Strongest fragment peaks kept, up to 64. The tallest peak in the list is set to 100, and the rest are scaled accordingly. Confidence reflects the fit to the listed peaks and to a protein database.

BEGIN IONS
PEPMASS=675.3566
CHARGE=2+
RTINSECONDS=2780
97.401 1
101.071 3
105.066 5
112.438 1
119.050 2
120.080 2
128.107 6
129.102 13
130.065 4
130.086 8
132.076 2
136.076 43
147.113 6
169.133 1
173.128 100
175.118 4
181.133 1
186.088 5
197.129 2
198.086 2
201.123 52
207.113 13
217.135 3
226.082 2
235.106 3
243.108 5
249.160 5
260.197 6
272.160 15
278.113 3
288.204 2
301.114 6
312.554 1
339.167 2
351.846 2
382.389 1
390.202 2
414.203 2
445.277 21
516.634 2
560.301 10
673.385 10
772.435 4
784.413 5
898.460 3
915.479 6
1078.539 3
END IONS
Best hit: SIAYNQLDGQIK
How sure: almost certain, 99%
Chemical formula: C59H96N16O20 | Theoretical neutral mass: 1348.6987 Da | Error: -0.0 ppm | Share of listed intensity explained: 85% | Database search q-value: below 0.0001 | Order taken from the database: S1-I2, N5-Q6, G9-Q10
Marked peaks: 101.071 -> imm Q | 129.102 -> y1-H2O | 130.086 -> y1-NH3 | 136.076 -> imm Y | 147.113 -> y1 | 173.128 -> a2 | 186.088 -> internal GQ | 201.123 -> b2 | 207.113 -> internal AY-CO | 235.106 -> internal AY | 243.108 -> internal NQ | 260.197 -> y2 | 272.160 -> b3 | 278.113 -> internal YN | 301.114 -> internal DGQ | 445.277 -> y4 | 560.301 -> y5 | 673.385 -> y6 | 784.413 -> y7-NH3 | 898.460 -> y8-NH3 | 915.479 -> y8 | 1078.539 -> y9

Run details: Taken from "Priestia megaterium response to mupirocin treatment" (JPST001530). Species of origin: Priestia megaterium NBRC 15308 = ATCC 14581. Sample details: strain: NBRC 15308 (ATCC 14581). The digestion used trypsin. Mass spectrometer used: Q Exactive.